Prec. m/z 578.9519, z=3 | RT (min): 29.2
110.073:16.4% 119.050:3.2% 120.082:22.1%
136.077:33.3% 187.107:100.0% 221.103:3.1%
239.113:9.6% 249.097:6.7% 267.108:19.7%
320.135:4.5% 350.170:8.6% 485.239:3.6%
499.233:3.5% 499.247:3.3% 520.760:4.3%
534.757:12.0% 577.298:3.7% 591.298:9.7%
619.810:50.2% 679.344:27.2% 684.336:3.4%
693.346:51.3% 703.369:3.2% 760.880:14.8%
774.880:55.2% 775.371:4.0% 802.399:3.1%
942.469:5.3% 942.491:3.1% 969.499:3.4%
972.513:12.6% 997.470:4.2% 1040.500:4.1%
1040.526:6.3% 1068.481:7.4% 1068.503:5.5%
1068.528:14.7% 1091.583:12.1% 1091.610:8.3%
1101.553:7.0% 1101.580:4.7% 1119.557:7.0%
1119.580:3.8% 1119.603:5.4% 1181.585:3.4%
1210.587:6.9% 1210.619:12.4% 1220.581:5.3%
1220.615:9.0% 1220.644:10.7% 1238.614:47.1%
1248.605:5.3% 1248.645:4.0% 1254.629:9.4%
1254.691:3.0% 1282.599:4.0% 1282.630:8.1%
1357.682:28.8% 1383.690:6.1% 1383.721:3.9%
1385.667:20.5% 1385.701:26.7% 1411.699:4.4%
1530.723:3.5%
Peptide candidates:
#1 HEATLRCWALGFYPA, near certain
Mods: none | Molecular formula: C81H115N21O20S | Bond coverage: 7 of 14 | Order not shown by the fragments: H1-E2, A3-W8, P14-A15
Fragment assignments:
- 187.107: y2+ +PA
- 350.170: y3+ +Y
- 267.108: b2+ +HE
- 997.470: b8+
- 499.233: b8++
- 1068.503: b9+ +A
- 534.757: b9++
- 1181.585: b10+ +L
- 591.298: b10++
- 1238.614: b11+ +G
- 619.810: b11++
- 1385.667: b12+ +F
- 693.346: b12++
- 774.880: b13++ +Y
- 249.097: b2-H2O+
- 320.135: b3-H2O+
- 1220.615: b11-H2O+
- 684.336: b12-H2O++
- 1530.723: b13-H2O+
- 239.113: a2+
- 1040.500: a9+
- 1210.619: a11+
- 1357.682: a12+
- 110.073: imm(H)
- 120.082: imm(F)
- 136.077: imm(Y)
- 775.371: b13++ isotope

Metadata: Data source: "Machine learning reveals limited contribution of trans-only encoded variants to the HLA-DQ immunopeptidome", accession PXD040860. The origin of the sample is Homo sapiens. HLA-DQ affinity purification with SPVL3 antibody from cell pellets, acid elution, offline C18 RP-HPLC fractionation at pH 2 (2-min fractions), with iRT peptides added; nanoLC C18 gradient, TripleTOF 5600, positive mode IDA with CID. The sample: run type: fraction series; strain: IHW09004; material: HLA-homozygous B lymphoblastoid cells; medium: RPMI with 15% fetal bovine serum and sodium pyruvate; extract: HLA-DQ-bound peptides (SPVL3 antibody affinity eluate); fraction: RP-HPLC fraction 25. Measurement was carried out with no protease digestion. Instrument = TripleTOF 5600.